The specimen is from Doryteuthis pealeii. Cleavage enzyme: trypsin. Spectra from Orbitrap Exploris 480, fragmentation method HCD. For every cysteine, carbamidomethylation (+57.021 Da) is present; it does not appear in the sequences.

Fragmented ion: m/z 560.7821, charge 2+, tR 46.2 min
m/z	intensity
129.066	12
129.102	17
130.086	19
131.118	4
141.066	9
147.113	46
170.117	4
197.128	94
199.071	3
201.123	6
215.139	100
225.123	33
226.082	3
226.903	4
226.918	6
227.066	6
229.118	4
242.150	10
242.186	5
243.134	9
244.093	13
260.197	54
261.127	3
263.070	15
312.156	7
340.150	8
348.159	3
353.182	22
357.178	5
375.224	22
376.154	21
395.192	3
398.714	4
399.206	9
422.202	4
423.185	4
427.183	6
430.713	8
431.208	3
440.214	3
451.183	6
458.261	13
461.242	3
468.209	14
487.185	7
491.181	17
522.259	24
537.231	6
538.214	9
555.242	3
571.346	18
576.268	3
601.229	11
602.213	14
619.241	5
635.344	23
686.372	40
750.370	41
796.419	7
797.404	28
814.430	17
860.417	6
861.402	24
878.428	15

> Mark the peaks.
215.14 -> a2+, 260.20 -> y2+, 147.11 -> y1+, 750.37 -> y6+, 686.37 -> y6-CH4SO+, 225.12 -> b2-H2O+, 522.26 -> y4+, 861.40 -> y7-NH3+, 635.34 -> y5+, 375.22 -> y3+, 353.18 -> b3-H2O+, 376.15 -> internal DLM[Oxidation], 130.09 -> y1-NH3+, 571.35 -> y5-CH4SO+, 814.43 -> y7-CH4SO+, 129.10 -> y1-H2O+, 491.18 -> internal DLM[Oxidation]D, 263.07 -> internal M[Oxidation]D, 878.43 -> y7+, 468.21 -> b4-H2O+, 244.09 -> internal QD, 458.26 -> y4-CH4SO+, 242.15 -> internal LQ, 243.13 -> b2+, 430.71 -> y7-H2O++, 201.12 -> internal DL-CO, 860.42 -> y7-H2O+, 357.18 -> internal LQD, 242.19 -> y2-H2O+, 229.12 -> internal DL, 431.21 -> y7-NH3++, 261.13 -> internal LM[Oxidation]

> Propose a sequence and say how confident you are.
#1 ELQDLM[Oxidation]DIK - 0.99

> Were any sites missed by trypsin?
No.

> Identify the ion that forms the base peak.
m/z 215.139 is a2+: the first 2 residues (EL), charge 1+, minus CO.

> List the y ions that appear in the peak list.
y1, y2, y3, y4, y5, y6 and y7.

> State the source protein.
60 kDa neurofilament protein (Q01240), residues 420 to 428 (shared; other genes: 2).